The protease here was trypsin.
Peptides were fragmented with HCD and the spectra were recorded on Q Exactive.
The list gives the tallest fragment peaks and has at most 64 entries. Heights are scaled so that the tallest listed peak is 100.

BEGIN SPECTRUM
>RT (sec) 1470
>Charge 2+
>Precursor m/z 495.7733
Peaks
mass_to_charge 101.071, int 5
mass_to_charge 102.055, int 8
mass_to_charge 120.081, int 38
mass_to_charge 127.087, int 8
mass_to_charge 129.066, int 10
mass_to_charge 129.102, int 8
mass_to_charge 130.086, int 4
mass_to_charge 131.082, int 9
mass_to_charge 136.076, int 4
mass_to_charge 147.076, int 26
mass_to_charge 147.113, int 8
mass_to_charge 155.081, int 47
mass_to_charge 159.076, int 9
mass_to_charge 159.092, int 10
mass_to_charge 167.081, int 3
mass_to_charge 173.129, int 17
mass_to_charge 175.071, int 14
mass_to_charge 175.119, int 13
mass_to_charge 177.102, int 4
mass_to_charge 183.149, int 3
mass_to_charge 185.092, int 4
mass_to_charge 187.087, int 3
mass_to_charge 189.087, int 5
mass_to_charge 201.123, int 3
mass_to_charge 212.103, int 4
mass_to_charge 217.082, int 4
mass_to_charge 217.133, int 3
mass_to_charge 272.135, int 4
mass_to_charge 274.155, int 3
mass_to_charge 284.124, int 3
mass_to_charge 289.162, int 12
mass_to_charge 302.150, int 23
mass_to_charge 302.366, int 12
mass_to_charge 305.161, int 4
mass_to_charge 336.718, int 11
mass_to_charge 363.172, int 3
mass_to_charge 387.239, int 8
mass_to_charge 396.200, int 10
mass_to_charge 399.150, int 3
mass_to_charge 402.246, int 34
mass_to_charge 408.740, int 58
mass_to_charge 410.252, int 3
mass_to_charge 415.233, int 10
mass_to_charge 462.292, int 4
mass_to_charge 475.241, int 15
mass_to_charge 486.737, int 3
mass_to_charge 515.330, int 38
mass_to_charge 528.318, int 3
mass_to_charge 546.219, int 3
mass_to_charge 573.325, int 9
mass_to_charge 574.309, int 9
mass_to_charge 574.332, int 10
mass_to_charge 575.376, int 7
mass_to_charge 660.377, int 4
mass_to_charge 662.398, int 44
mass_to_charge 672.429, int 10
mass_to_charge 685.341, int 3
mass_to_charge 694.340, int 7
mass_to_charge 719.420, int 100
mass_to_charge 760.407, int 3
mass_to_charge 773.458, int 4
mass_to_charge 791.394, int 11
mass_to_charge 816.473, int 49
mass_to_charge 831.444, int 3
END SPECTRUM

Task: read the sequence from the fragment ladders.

Precursor m/z = 495.7733, charge = 2+, neutral mass = 989.532 Da.

Here is the y series, read from the C-terminus and starting from water plus a proton (19.018):
y1 175.119: +156.101 = R
y2 289.162: +114.043 = N
y3 402.246: +113.084 = L/I
y4 515.330: +113.084 = L/I
y5 662.398: +147.068 = F
y6 719.420: +57.022 = G
y7 816.473: +97.053 = P
From the final y ion to the full peptide (MH+): 174.07 = perhaps S + S

Reading, N- to C-terminus: [174.07]PGFLLNR (unresolved stretches are given as masses). Any L could be I.

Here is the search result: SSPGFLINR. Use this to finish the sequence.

174.07: SS, 174.064 by calculation
Its calculated mass is 989.529 Da, and the precursor gives 989.532.

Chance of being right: 99%
Peak identities: [(719.420, "y6"), (408.740, "y7++"), (816.473, "y7"), (155.081, "int(PG)"), (662.398, "y5"), (515.330, "y4"), (120.081, "imm(F)"), (402.246, "y3"), (147.076, "a2"), (302.150, "int(PGF)"), (175.071, "b2"), (175.119, "y1"), (289.162, "y2"), (415.233, "int(PGFL)"), (127.087, "int(PG-CO)"), (185.092, "int(SP)"), (272.135, "y2-NH3"), (167.081, "int(SP-H2O)"), (528.318, "int(PGFLI)")]